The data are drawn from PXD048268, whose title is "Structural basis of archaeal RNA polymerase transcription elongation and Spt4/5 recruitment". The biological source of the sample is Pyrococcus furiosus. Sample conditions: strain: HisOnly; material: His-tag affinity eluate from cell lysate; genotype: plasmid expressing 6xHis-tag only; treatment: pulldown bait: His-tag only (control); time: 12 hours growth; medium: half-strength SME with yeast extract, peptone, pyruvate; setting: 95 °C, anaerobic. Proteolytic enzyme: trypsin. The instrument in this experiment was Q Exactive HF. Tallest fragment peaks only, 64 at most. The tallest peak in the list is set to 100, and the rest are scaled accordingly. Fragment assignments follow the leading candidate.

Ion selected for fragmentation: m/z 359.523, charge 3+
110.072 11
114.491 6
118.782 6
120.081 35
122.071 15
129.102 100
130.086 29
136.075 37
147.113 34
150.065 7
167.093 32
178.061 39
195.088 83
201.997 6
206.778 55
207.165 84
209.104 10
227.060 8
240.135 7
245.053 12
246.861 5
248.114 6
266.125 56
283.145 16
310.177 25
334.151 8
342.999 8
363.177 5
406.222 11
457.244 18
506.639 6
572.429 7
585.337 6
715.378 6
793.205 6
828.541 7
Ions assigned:
147.113 y1 +K
310.177 y2 +Y
457.244 y3 +F
585.337 y4 +K
406.222 y6++ +PE
195.088 b2 +GH
266.125 b3 +A
363.177 b4 +P
129.102 y1-H2O
130.086 y1-NH3
248.114 b3-H2O
167.093 a2
209.104 HA internal
110.072 imm. H
120.081 imm. F
136.075 imm. Y
Suggested sequence: GHAPEKFYK
Certainty: confident, 99%
Molecular formula: C51H73N13O13; Monoisotopic mass: 1075.5451 Da; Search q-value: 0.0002; From protein: Small ribosomal subunit protein eS19 (rps19e, A0A5C0XPG1); Location: 84-92; Organism: Pyrococcus furiosus; Measured neutral mass: 1075.547 Da; Residues the ladder does not order: G1-H2